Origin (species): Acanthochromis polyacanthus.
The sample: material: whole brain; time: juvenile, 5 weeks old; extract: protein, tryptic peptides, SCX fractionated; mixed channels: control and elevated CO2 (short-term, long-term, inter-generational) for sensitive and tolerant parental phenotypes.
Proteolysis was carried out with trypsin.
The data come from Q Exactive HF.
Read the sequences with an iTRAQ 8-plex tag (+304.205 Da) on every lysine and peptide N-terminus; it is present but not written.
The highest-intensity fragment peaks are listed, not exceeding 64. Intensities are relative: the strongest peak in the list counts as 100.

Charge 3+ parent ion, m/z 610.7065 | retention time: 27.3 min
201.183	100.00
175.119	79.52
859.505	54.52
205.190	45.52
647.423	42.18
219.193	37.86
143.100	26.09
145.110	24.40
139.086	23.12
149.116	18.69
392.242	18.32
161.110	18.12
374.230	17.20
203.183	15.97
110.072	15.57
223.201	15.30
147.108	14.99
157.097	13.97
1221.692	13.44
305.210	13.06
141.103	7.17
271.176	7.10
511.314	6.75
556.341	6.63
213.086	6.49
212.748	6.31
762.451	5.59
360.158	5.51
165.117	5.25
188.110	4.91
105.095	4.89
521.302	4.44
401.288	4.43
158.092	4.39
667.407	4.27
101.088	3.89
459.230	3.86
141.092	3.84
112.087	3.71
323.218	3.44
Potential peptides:
- SFKPDFVLIR, secure, 99%
Modifications: only the fixed ones
Elemental formula: C73[13C]14H140N20[15N]2O20
Theoretical neutral mass: 1829.1025 Da
Precursor error: -2.6 ppm
Cleavages seen: 6 of 9
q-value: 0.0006
Labelled peaks:
201.183	100.00 (n/a)
175.119	79.52 (y1)
859.505	54.52 (y7)
205.190	45.52 (n/a)
647.423	42.18 (y5)
219.193	37.86 (n/a)
143.100	26.09 (n/a)
145.110	24.40 (n/a)
139.086	23.12 (n/a)
149.116	18.69 (n/a)
392.242	18.32 (b1)
161.110	18.12 (n/a)
374.230	17.20 (n/a)
203.183	15.97 (n/a)
110.072	15.57 (n/a)
223.201	15.30 (n/a)
147.108	14.99 (n/a)
157.097	13.97 (n/a)
1221.692	13.44 (n/a)
305.210	13.06 (cleaved tag)
141.103	7.17 (n/a)
271.176	7.10 (y2-NH3)
511.314	6.75 (a2)
556.341	6.63 (n/a)
213.086	6.49 (n/a)
212.748	6.31 (n/a)
762.451	5.59 (y6)
360.158	5.51 (int(PDF))
165.117	5.25 (n/a)
188.110	4.91 (n/a)
105.095	4.89 (n/a)
521.302	4.44 (b2-H2O)
401.288	4.43 (y3)
158.092	4.39 (y1-NH3)
667.407	4.27 (n/a)
101.088	3.89 (n/a)
459.230	3.86 (n/a)
141.092	3.84 (n/a)
112.087	3.71 (Imm-R-NH3)
323.218	3.44 (n/a)